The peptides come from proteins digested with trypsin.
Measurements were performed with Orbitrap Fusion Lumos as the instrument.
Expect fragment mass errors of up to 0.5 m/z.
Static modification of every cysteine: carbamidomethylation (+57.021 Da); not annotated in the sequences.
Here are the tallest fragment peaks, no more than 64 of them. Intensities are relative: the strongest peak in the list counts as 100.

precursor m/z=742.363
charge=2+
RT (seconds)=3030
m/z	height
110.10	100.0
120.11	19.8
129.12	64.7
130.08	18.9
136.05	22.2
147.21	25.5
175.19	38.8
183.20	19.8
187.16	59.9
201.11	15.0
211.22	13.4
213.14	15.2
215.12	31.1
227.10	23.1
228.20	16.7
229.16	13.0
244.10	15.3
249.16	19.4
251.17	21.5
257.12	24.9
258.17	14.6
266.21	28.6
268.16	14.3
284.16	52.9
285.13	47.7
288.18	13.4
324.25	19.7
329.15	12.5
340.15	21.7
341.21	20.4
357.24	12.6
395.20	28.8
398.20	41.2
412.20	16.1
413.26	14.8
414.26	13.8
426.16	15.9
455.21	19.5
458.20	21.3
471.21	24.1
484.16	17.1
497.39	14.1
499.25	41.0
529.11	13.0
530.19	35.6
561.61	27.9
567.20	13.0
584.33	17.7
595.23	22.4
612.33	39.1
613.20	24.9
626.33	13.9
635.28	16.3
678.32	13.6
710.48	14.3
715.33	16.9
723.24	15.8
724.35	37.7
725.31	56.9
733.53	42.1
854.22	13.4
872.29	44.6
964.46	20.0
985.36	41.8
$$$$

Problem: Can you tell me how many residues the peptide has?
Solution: It contains 12 residues.

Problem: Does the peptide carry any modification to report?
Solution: No, nothing to report.

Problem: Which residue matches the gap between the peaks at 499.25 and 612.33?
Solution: Measured gap 113.08 versus residue mass 113.08: a match to leucine or isoleucine (L/I).

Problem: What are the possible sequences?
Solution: TIFHLMPCAEHK [0.99]

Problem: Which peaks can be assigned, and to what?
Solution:
147.21,y1
284.16,y2
484.16,y4
872.29,y7
985.36,y8
635.28,y10²⁺
215.12,b2
499.25,b4
612.33,b5
129.12,y1-H2O
266.21,y2-H2O
395.20,y3-H2O
187.16,a2
471.21,a4
584.33,a5
715.33,a6
733.53,precursor-H2O²⁺
110.10,immonium H
120.11,immonium F

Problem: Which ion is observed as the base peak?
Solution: m/z: 110.10 | Ion: immonium H | Description: the immonium ion of histidine